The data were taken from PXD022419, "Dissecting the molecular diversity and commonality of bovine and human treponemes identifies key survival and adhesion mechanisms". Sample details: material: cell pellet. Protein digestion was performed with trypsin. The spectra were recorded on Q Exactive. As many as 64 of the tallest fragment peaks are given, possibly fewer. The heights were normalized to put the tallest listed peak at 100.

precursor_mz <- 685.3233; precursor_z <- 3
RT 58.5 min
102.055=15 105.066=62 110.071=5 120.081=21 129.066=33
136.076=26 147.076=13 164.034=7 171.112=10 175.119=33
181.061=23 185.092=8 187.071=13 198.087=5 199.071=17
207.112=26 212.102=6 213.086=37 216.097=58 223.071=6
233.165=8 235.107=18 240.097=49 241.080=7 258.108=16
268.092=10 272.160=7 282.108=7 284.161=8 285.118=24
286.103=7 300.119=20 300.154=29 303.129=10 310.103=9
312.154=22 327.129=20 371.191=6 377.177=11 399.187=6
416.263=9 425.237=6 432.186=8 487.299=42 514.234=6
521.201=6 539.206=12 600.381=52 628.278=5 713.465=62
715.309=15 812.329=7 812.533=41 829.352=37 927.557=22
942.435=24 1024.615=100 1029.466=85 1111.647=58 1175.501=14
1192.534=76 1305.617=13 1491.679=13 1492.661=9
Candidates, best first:
- SQSFIGEIYSLNSNHSDR, probability 0.99
Molecular formula: C87H132N26O32; Cleavages seen: 13 of 17; Protein: AMP-dependent synthetase/ligase domain-containing protein (HMPREF9195_02196, A0AA87NNZ4); Neutral mass: 2052.948 Da
Annotation: 175.119 (y1), 377.177 (y3), 514.234 (y4), 628.278 (y5), 715.309 (y6), 829.352 (y7), 942.435 (y8), 1029.466 (y9), 1192.534 (y10), 1305.617 (y11), 1491.679 (y13), 216.097 (b2), 303.129 (b3), 812.329 (y7-NH3), 1175.501 (y10-NH3), 198.087 (b2-H2O), 199.071 (b2-NH3), 285.118 (b3-H2O), 286.103 (b3-NH3), 432.186 (b4-H2O), 300.154 (internal IGE), 102.055 (imm. E), 110.071 (imm. H), 120.081 (imm. F), 136.076 (imm. Y)